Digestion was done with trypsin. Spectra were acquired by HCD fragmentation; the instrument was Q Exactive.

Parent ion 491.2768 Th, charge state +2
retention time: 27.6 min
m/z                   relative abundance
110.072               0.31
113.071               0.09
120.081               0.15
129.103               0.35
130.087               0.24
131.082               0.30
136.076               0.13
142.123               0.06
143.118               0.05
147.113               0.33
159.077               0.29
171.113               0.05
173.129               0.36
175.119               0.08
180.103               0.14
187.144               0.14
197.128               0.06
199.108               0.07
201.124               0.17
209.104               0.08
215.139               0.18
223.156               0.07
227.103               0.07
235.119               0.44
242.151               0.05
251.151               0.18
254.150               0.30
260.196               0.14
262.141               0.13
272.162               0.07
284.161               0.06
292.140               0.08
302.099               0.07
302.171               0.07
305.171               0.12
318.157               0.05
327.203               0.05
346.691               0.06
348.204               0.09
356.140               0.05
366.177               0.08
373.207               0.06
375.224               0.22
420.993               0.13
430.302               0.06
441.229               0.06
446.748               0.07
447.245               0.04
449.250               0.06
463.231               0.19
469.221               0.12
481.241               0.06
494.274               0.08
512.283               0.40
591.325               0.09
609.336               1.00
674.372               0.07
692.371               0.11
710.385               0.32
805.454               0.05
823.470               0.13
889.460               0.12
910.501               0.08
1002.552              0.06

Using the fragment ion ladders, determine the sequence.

Charge 2+ and m/z 491.2768 put the neutral mass of the precursor at 980.539 Da.

The y-ion series, read from the C-terminus, with a start of 19.018 (water plus a proton):
y1 147.113: +128.095 = K
y2 262.141: +115.028 = D
y3 375.224: +113.083 = L/I
y4 512.283: +137.059 = H
y5 609.336: +97.053 = P
y6 710.385: +101.049 = T
y7 823.470: +113.085 = L/I
y8 910.501: +87.031 = S
Spacing between the final y ion and MH+: 71.05 = A

Beginning at a proton (1.007), read the b ions from the N-terminus:
b2 159.077: +158.070 = a gap that could be A + S, or G + T
b3 272.162: +113.085 = L/I
b4 373.207: +101.045 = T

Answer: the peptide is ASLTPHLDK, with calculated mass 980.529 Da. The mass differences alone cannot distinguish L from I.

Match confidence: firm
Annotation: 609.336 = y5; 235.119 = int. PH; 512.283 = y4; 173.129 = int. SL-CO; 129.103 = y1-H2O; 147.113 = y1; 710.385 = y6; 110.072 = imm. H; 131.082 = a2; 254.150 = b3-H2O; 159.077 = b2; 130.087 = y1-NH3; 375.224 = y3; 463.231 = int. PHLD; 251.151 = int. HL; 215.139 = int. LT; 201.124 = int. SL; 187.144 = int. LT-CO; 823.470 = y7; 262.141 = y2; 305.171 = y5²⁺; 692.371 = y6-H2O; 591.325 = y5-H2O; 348.204 = int. PHL; 910.501 = y8; 366.177 = int. HLD; 494.274 = y4-H2O; 446.748 = y8-H2O²⁺; 302.171 = int. SLT; 223.156 = int. HL-CO; 199.108 = int. TP; 272.162 = b3; 449.250 = int. LTPH; 284.161 = int. SLT-H2O; 373.207 = b4; 197.128 = int. LT-H2O; 346.691 = y6-H2O²⁺; 805.454 = y7-H2O; 171.113 = int. TP-CO; 447.245 = y8-NH3²⁺